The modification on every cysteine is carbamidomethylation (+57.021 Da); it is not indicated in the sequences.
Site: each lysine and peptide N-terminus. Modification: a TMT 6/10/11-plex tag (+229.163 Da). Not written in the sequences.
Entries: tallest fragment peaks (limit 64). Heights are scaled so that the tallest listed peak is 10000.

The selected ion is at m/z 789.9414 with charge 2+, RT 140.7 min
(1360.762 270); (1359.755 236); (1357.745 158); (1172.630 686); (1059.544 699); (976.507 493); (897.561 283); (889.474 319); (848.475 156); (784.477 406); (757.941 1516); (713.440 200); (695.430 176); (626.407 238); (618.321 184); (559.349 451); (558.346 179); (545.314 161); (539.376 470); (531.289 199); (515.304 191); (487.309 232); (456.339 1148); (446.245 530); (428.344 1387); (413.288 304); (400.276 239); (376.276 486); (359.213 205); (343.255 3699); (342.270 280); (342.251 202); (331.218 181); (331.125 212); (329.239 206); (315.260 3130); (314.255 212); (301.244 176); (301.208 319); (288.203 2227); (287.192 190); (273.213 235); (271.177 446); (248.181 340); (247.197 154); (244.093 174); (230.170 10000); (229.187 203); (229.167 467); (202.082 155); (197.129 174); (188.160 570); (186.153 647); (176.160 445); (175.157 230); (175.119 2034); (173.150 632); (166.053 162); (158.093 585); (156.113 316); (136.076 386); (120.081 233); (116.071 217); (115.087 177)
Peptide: IIM[+15.9949]SSALSNELR
Assignment confidence: 99%
Mods: oxidation on M3
Calculated mass: 1577.8650 Da
Mass error: +2.1 ppm
Bonds covered: 9 of 11
Precursor neutral mass: 1577.868 Da
Residues the ladder does not order: S5-A6, N9-E10
Ions assigned:
(1360.762 270) <?>; (1359.755 236) <?>; (1357.745 158) <?>; (1172.630 686) <y11-CH4SO+>; (1059.544 699) <y10-CH4SO+>; (976.507 493) <y9+>; (897.561 283) <b7-CH4SO+>; (889.474 319) <y8+>; (848.475 156) <b6+>; (784.477 406) <b6-CH4SO+>; (757.941 1516) <precursor-CH4SO++>; (713.440 200) <b5-CH4SO+>; (695.430 176) <?>; (626.407 238) <b4-CH4SO+>; (618.321 184) <y5+>; (559.349 451) <?>; (558.346 179) <?>; (545.314 161) <?>; (539.376 470) <b3-CH4SO+>; (531.289 199) <y4+>; (515.304 191) <?>; (487.309 232) <?>; (456.339 1148) <b2+>; (446.245 530) <?>; (428.344 1387) <a2+>; (413.288 304) <?>; (400.276 239) <?>; (376.276 486) <?>; (359.213 205) <?>; (343.255 3699) <b1+>; (342.270 280) <?>; (342.251 202) <?>; (331.218 181) <?>; (331.125 212) <SNE internal>; (329.239 206) <?>; (315.260 3130) <a1+>; (314.255 212) <?>; (301.244 176) <?>; (301.208 319) <?>; (288.203 2227) <y2+>; (287.192 190) <?>; (273.213 235) <?>; (271.177 446) <y2-NH3+>; (248.181 340) <?>; (247.197 154) <?>; (244.093 174) <?>; (230.170 10000) <intact tag>; (229.187 203) <?>; (229.167 467) <?>; (202.082 155) <?>; (197.129 174) <?>; (188.160 570) <?>; (186.153 647) <?>; (176.160 445) <?>; (175.157 230) <?>; (175.119 2034) <y1+>; (173.150 632) <?>; (166.053 162) <?>; (158.093 585) <y1-NH3+>; (156.113 316) <?>; (136.076 386) <?>; (120.081 233) <?>; (116.071 217) <?>; (115.087 177) <?>

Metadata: Species of origin: Emiliania huxleyi. Proteolytic enzyme: trypsin. The fragmentation method was HCD, and the measurements were made on Q Exactive HF.